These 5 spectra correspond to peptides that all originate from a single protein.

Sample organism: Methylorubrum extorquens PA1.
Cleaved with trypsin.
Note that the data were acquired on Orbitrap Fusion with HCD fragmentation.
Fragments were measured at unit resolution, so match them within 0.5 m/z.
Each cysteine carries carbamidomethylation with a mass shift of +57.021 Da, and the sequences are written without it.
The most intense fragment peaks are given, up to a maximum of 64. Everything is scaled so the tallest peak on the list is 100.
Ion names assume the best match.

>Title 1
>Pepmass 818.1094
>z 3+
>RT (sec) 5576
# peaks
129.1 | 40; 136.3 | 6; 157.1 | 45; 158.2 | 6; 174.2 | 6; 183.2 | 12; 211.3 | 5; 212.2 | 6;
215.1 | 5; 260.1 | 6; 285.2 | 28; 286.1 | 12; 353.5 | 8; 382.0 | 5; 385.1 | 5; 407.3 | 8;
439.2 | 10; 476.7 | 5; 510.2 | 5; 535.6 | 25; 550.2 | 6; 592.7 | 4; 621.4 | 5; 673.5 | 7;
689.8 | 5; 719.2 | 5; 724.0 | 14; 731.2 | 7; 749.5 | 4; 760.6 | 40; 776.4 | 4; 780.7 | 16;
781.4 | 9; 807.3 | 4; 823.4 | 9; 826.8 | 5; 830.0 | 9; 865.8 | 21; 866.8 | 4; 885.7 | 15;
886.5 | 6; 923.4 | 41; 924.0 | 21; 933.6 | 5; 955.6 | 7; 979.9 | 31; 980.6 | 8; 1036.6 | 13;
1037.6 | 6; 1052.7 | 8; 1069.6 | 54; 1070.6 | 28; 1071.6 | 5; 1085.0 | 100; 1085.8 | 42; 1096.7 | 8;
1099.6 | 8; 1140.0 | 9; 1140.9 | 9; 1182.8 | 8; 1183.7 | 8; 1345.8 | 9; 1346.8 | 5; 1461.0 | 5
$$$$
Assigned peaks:
ion	m/z
a2 or y1-H2O	129.1
immonium Y	136.3
b2	157.1
b3	285.2
y10++	535.6
y12++	673.5
y13++	731.2
y14++	780.7
y15++	830.0
y16++	865.8
y8	885.7
y17++	923.4
y9-NH3	955.6
y18++	979.9
y10-NH3	1052.7
y10	1069.6
y10 isotope	1070.6
y20++	1085.0
y11	1182.8
y12	1345.8
y12 isotope	1346.8
Call: GVQPLLDAVVDYLPSPADRGEIK
How sure: high, 99%

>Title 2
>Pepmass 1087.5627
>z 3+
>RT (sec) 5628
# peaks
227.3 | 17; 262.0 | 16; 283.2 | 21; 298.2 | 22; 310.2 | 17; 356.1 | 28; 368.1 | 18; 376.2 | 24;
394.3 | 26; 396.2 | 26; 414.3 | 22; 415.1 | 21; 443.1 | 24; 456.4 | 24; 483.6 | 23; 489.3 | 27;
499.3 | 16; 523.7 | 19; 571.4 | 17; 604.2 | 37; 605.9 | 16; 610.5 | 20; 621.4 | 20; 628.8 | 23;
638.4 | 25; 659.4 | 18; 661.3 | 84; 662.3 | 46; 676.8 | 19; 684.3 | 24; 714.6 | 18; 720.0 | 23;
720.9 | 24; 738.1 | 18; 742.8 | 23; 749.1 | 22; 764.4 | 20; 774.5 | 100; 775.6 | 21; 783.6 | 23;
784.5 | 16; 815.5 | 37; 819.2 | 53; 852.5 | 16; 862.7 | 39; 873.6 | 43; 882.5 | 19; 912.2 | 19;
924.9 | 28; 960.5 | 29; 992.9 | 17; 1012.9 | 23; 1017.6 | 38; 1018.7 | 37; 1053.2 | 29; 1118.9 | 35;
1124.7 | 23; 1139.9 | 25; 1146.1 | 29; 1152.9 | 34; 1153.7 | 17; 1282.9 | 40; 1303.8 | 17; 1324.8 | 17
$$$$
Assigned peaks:
ion	m/z
y2	262.0
b4-H2O	283.2
y3	376.2
b5-H2O	396.2
b5	414.3
y4	489.3
a6	499.3
y5	604.2
b12++	605.9
b7-H2O	638.4
y6	661.3
y6 isotope	662.3
b14++	720.0
y7	774.5
y7 isotope	775.6
y15++	819.2
b9	852.5
y16++	862.7
y8	873.6
y17++ or y25+++	912.2
y9	960.5
y10	1017.6
y11	1118.9
y21++	1139.9
Call: GGSVLLEPVMKVEVVSPEEYTGSVIGDLNSR
How sure: high, 99%

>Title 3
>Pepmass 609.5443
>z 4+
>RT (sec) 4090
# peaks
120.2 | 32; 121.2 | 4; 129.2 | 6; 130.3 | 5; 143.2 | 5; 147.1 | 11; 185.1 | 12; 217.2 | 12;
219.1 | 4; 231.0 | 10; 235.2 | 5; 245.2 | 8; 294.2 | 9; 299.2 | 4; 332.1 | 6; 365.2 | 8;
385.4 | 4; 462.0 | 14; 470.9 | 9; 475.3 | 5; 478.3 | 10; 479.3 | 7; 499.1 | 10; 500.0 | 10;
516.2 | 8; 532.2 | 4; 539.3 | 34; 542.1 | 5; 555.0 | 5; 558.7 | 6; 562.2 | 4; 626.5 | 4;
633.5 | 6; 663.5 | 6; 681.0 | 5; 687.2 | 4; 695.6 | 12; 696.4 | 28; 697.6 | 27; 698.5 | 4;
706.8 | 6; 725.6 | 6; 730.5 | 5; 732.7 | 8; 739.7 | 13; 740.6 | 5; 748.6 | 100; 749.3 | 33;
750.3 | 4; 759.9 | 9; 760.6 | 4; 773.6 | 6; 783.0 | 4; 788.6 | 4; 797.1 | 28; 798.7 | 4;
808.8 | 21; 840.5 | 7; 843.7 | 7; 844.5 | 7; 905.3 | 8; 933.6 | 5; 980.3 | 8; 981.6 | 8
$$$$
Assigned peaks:
ion	m/z
immonium F	120.2
y1	147.1
b2	231.0
y2	294.2
a3	332.1
y3	365.2
y8++	470.9
y4	478.3
b9++	539.3
y6	696.4
b13++	748.6
y14++ or b14++	797.1
Call: TEEEVVRHPTDSDPFSMLAFK
How sure: high, 99%

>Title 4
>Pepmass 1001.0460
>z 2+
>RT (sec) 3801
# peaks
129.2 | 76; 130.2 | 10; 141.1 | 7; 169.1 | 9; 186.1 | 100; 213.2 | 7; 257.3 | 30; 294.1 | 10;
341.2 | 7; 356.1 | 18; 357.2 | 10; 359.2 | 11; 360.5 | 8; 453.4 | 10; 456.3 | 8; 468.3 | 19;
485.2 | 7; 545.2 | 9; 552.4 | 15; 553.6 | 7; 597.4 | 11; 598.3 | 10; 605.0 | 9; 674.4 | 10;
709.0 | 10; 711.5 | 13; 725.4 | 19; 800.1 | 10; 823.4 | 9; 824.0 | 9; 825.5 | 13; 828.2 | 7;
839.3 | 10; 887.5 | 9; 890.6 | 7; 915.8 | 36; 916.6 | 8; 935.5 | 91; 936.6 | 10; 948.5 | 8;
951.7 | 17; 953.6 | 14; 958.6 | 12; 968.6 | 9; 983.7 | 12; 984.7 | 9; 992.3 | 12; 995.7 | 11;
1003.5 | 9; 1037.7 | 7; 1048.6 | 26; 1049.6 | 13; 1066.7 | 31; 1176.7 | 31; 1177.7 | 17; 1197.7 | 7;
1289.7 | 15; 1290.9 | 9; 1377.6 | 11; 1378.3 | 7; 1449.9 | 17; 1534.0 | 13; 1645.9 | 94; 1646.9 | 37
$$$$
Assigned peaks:
ion	m/z
y1-H2O	129.2
y2	294.1
b5	453.4
y4	468.3
b6	552.4
b6 isotope	553.6
y5	597.4
y7	725.4
y15++	823.4
b8	825.5
y16++	887.5
y17++	915.8
y9	935.5
y18++	951.7
b9	953.6
precursor-H2O++	992.3
y10	1048.6
b10	1066.7
y11	1176.7
y11 isotope	1177.7
y12	1289.7
y12 isotope	1290.9
y13	1449.9
b15	1534.0
y15	1645.9
y15 isotope	1646.9
Call: VAGKPVCLQLPIGAESSFK
How sure: high, 99%

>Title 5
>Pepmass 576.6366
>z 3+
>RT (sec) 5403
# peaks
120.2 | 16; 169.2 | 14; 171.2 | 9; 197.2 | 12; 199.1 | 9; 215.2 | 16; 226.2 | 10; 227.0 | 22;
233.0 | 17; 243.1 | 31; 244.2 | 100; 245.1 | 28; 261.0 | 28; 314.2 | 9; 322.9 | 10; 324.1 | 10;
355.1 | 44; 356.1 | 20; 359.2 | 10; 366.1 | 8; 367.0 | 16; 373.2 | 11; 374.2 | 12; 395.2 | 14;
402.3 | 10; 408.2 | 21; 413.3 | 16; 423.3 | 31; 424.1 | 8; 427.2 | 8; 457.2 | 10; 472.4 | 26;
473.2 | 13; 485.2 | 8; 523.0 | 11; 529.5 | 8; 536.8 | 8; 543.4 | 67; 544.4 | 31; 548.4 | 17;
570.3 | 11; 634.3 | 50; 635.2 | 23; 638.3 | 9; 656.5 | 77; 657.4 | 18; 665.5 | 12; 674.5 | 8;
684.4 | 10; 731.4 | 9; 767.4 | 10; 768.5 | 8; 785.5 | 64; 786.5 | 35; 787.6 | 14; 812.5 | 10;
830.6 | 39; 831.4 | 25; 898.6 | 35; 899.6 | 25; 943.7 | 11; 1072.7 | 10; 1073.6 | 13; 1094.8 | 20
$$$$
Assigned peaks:
ion	m/z
immonium F	120.2
y2-H2O	226.2
b2-H2O	243.1
y2	244.2
b2	261.0
y3	373.2
b3	408.2
y4	472.4
b9++	536.8
y5	543.4
y5 isotope	544.4
b5	634.3
b5 isotope	635.2
y6	656.5
y6 isotope	657.4
b6	731.4
y7	785.5
y7 isotope	786.5
b7	830.6
b7 isotope	831.4
y8	898.6
y8 isotope	899.6
b8	943.7
b9	1072.7
y10	1094.8
Call: MEFPEPVIEIAVEPK
How sure: high, 99%

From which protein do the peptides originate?
Elongation factor G (fusA, A9W4P8).

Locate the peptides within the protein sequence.
VAGKPVCLQLPIGAESSFK (155-173), GVQPLLDAVVDYLPSPADRGEIK (267-289), TEEEVVRHPTDSDPFSMLAFK (295-315), MEFPEPVIEIAVEPK (401-415), GGSVLLEPVMKVEVVSPEEYTGSVIGDLNSR (596-626).

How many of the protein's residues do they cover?
Sequence coverage: 109/691 residues, 16%.